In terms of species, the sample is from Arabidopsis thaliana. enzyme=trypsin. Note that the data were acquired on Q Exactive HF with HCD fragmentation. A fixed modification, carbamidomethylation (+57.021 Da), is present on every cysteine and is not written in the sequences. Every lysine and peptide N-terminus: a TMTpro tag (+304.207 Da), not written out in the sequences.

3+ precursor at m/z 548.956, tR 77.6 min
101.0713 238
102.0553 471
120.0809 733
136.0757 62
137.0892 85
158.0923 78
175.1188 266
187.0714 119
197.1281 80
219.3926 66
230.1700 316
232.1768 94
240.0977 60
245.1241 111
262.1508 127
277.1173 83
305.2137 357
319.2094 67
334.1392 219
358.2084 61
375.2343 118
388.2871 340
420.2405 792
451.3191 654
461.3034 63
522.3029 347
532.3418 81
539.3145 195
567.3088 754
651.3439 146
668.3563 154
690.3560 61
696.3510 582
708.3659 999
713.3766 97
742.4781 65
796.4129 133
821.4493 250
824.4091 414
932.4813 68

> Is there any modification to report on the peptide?
No.

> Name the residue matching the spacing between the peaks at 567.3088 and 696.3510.
gap=129.0422; residue=glutamate (E); residue mass=129.0426

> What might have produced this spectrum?
DFEQIGEFLSR (99%)

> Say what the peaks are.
{"708.3659": "y6", "420.2405": "b1", "567.3088": "b2", "120.0809": "immonium F", "696.3510": "b3", "102.0553": "immonium E", "824.4091": "b4", "305.2137": "whole tag", "522.3029": "y4", "175.1188": "y1", "821.4493": "y7", "101.0713": "immonium Q", "334.1392": "int GEF", "539.3145": "a2", "668.3563": "a3", "651.3439": "y5", "796.4129": "a4", "262.1508": "y2", "187.0714": "int GE", "375.2343": "y3", "245.1241": "y2-17", "277.1173": "int FE", "158.0923": "y1-17", "932.4813": "y8-17", "690.3560": "y6-18", "358.2084": "y3-17"}

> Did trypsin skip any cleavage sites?
None.

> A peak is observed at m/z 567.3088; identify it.
What appears at m/z 567.3088 is b2, namely the first 2 residues (DF), charge 1+.

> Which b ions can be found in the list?
b1, b2, b3 and b4.

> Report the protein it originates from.
Serine hydroxymethyltransferase 4 (SHM4, O23254), residues 404 to 414 (not unique: other genes encoding it, 2).